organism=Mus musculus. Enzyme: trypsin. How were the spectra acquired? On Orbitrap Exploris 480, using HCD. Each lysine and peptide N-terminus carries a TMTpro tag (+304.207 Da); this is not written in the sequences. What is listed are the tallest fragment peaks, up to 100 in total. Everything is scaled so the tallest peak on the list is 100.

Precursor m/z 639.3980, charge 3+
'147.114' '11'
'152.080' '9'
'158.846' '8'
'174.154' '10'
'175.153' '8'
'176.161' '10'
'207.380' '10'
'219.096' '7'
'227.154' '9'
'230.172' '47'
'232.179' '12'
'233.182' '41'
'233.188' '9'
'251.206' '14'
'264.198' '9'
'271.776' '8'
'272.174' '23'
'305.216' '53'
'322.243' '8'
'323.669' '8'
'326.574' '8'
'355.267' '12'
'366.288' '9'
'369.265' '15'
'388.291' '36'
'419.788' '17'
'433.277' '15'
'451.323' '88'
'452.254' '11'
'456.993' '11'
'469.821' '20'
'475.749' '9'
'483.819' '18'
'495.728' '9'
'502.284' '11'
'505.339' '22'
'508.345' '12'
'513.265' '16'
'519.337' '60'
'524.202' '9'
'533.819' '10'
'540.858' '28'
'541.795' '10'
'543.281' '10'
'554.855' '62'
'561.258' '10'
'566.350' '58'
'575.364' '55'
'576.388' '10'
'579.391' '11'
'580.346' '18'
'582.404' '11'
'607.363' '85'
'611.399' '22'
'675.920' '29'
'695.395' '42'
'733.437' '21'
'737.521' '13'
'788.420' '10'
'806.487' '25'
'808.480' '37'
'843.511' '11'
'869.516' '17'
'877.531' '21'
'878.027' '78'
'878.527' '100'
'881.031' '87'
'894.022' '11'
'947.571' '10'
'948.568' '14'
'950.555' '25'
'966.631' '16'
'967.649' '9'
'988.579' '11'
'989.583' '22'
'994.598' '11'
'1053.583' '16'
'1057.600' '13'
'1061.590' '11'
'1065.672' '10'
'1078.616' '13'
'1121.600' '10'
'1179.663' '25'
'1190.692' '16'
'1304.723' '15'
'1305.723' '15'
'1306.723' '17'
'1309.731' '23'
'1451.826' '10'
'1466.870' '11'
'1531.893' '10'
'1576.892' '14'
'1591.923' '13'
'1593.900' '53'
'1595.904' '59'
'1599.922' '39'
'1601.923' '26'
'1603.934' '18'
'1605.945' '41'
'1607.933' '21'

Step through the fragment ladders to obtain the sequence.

Given a precursor m/z of 639.3980 and a charge of 3+, the neutral mass equals 1915.172 Da.

We read the y series from the C-terminus, starting from water plus a proton (19.018):
y1 451.323: +432.305 = K(+304.21)
y2 566.350: +115.027 = D
y3 695.395: +129.045 = E
y4 808.480: +113.085 = L/I
y6 950.555: +142.075 = tentatively A + A
y7 1078.616: +128.061 = Q
y8 1179.663: +101.047 = T
Last y ion to MH+: 736.52 = K(+304.21) with the terminal +304.21

b ladder, read from the N-terminal end, beginning with a proton (1.007):
b1 737.521: +736.514 = K(+304.21) with the terminal +304.21
b3 966.631: +229.110 = a gap consistent with Q + T

Result: KTQ{142.075}LEDK, incomplete where a mass is shown. Each L may be isoleucine.

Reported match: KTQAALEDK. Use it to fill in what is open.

142.075: AA, 142.074 by calculation
Its calculated mass is 1915.156 Da, and the precursor gives 1915.172.

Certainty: confident
Peak identities:
- y(1)+, 451.323
- y(2)+, 566.350
- y(3)+, 695.395
- y(4)+, 808.480
- y(6)+, 950.555
- y(7)+, 1078.616
- y(8)+, 1179.663
- b(1)+, 737.521
- b(1)++, 369.265
- b(2)++, 419.788
- b(3)+, 966.631
- b(3)++, 483.819
- b(4)++, 519.337
- b(5)++, 554.855
- b(6)++, 611.399
- b(7)++, 675.920
- b(8)++, 733.437
- y(7)-NH3+, 1061.590
- cleaved tag, 305.216